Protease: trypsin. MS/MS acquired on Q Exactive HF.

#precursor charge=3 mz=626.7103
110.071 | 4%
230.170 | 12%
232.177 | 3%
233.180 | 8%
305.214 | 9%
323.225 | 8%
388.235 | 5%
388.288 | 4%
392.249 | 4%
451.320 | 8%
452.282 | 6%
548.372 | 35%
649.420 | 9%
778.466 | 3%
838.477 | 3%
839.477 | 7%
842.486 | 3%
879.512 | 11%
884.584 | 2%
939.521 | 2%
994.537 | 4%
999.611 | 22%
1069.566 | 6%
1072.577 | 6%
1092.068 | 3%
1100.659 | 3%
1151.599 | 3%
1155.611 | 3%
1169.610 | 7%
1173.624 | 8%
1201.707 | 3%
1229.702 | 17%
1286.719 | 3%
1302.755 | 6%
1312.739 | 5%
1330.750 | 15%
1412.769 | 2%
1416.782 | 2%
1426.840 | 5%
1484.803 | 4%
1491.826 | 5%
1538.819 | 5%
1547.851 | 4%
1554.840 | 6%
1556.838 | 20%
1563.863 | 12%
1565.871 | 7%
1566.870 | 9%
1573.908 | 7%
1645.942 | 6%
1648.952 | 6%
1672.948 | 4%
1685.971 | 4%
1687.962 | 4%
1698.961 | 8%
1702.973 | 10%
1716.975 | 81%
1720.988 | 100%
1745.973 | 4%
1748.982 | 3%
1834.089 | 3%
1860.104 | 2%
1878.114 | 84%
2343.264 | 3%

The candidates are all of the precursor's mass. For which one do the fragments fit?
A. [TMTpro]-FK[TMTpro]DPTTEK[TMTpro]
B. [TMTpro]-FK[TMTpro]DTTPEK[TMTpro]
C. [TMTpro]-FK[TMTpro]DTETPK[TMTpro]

Best fit: C
In terms of matched b and y ions, the counts are 7 for A, 10 for B and 13 for C.

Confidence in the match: confident, 99%
Assignments:
1878.11 → parent+
548.37 → y2+
999.61 → b3+
1229.70 → b5+
1330.75 → b6+
879.51 → y5+
649.42 → y3+
305.21 → whole tag
451.32 → y1+
452.28 → b1+
1302.76 → a6+
1312.74 → b6-H2O+
1426.84 → y7+
994.54 → y6+
1201.71 → a5+
1100.66 → b4+
778.47 → y4+
884.58 → b2+